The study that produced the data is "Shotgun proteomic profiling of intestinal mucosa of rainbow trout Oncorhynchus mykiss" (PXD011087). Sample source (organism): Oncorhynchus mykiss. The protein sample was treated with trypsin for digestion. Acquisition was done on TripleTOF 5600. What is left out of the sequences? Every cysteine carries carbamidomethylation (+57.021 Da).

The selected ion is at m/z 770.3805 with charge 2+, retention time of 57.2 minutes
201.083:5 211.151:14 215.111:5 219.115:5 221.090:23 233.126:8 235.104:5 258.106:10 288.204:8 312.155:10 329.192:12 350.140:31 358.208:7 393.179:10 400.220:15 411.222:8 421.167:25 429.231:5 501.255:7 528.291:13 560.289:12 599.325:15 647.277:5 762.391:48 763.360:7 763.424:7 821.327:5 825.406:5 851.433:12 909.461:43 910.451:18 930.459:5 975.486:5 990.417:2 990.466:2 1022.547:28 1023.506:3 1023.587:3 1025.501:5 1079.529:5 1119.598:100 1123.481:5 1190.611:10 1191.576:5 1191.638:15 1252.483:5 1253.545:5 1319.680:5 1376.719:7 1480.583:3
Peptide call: YGEAPLFYAQAPGR, probability 0.99
Elemental formula: C72H102N18O20
Calculated monoisotopic mass: 1538.7518 Da
Share of listed intensity explained: 61%
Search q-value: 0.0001
Observed mass: 1538.746 Da
Order taken from the database: Q10-A11, P12-R14
Peak labels:
* 215.111 = y2-NH3
* 221.090 = b2
* 329.192 = y3
* 350.140 = b3
* 393.179 = a4
* 411.222 = int(EAPL)
* 421.167 = b4
* 528.291 = y5
* 599.325 = y6
* 762.391 = y7
* 909.461 = y8
* 1022.547 = y9
* 1119.598 = y10
* 1190.611 = y11
* 1319.680 = y12
* 1376.719 = y13